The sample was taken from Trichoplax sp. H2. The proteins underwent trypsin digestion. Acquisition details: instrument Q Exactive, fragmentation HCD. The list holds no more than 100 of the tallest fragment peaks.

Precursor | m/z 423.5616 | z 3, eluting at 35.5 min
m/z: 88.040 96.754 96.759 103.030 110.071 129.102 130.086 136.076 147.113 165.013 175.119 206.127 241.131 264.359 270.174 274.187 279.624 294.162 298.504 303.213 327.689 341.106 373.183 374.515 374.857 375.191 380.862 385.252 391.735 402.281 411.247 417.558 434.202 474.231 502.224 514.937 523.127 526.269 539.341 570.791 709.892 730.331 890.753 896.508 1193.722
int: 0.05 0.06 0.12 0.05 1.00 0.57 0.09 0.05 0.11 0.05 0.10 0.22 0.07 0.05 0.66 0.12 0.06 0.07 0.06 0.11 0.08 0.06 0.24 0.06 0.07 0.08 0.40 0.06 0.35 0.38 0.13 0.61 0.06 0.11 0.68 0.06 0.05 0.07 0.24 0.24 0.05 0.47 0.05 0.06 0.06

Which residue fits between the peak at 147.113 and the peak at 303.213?
A residue mass of 156.101, that of arginine (R), matches the observed gap of 156.100.

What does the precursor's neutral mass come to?
1267.663 Da. Working: subtract the proton mass 1.00728 from the m/z, then multiply by 3.

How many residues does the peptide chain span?
Residues: 10.

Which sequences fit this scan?
TRDEIDHVRK (confidence 0.99)

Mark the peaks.
110.07 [imm(H)], 502.22 [b4], 270.17 [y4++], 417.56 [parent-H2O+++], 129.10 [y1-H2O], 730.33 [b6], 402.28 [y3], 373.18 [b3], 539.34 [y4], 474.23 [a4], 303.21 [y2], 147.11 [y1], 130.09 [y1-NH3], 327.69 [y5++], 241.13 [b2-NH3], 434.20 [b7++], 385.25 [y3-NH3], 896.51 [y7], 88.04 [imm(D)]

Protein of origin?
Pyruvate dehydrogenase E1 component subunit alpha (TRIADDRAFT_63947, B3RY46, Trichoplax adhaerens), residues 300 to 309.

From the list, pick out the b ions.
b3, b4, b6 and b7.

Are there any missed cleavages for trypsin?
Yes, 2: after R2 and R9.

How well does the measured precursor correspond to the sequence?
Computed m/z 423.5617, giving -0.3 ppm error.